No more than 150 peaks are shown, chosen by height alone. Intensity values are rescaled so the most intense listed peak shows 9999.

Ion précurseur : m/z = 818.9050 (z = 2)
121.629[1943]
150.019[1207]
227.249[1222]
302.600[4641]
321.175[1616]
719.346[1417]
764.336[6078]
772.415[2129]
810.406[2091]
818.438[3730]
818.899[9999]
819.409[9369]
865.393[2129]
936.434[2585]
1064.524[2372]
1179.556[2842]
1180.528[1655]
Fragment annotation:
m/z 321.175: y3+
m/z 764.336: y8+
m/z 865.393: y9+
m/z 936.434: y10+
m/z 1064.524: y11+
m/z 1179.556: y12+
m/z 772.415: b8+
m/z 810.406: precursor-NH3++
Rank 1: LSASVDKATPSSGDSSK [0.90]
Elemental formula: C66H113N19O29 | Precursor error: +0.2 ppm | Share of listed intensity explained: 38% | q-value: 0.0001 | Species: Aspergillus brasiliensis | Order not shown by the fragments: L1-V5, P10-D14, S15-K17

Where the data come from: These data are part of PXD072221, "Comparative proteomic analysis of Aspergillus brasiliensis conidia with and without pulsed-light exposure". Species of origin: Aspergillus brasiliensis CBS 101740. Recorded for this sample: strain: CBS 101740; material: conidia; treatment: untreated control; dose: 0 J/cm2. The proteins had been digested by trypsin. The data come from Q Exactive HF.